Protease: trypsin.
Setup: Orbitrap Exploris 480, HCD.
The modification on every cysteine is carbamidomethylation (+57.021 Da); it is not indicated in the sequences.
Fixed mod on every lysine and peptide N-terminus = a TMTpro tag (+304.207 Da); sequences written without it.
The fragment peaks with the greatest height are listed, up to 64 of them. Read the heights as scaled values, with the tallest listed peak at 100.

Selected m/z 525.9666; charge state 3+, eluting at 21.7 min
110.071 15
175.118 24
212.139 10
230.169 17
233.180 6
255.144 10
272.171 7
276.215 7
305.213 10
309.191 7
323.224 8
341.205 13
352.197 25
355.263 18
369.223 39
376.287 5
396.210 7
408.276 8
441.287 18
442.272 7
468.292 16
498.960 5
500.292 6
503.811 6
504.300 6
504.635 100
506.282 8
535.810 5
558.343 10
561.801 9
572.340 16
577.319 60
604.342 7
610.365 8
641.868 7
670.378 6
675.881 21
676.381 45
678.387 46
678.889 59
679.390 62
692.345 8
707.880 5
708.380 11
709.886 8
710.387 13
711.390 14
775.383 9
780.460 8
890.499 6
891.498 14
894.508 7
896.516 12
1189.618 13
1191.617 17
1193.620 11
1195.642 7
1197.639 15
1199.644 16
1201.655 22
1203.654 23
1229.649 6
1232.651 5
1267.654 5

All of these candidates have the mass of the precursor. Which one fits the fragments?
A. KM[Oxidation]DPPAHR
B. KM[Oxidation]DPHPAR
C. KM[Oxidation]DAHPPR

C (KM[Oxidation]DAHPPR). The b and y ions that match come to 4 for A, 4 for B and 9 for C.

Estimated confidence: 99%
Peaks accounted for: 504.64 [p-CH4SO 3+] | 577.32 [y5] | 369.22 [y3] | 352.20 [y3-NH3] | 175.12 [y1] | 110.07 [Imm-H] | 255.14 [y2-NH3] | 305.21 [whole tag] | 775.38 [y7-CH4SO] | 692.35 [y6] | 506.28 [y4] | 604.34 [b5 2+] | 272.17 [y2] | 500.29 [b3 2+] | 535.81 [b4 2+]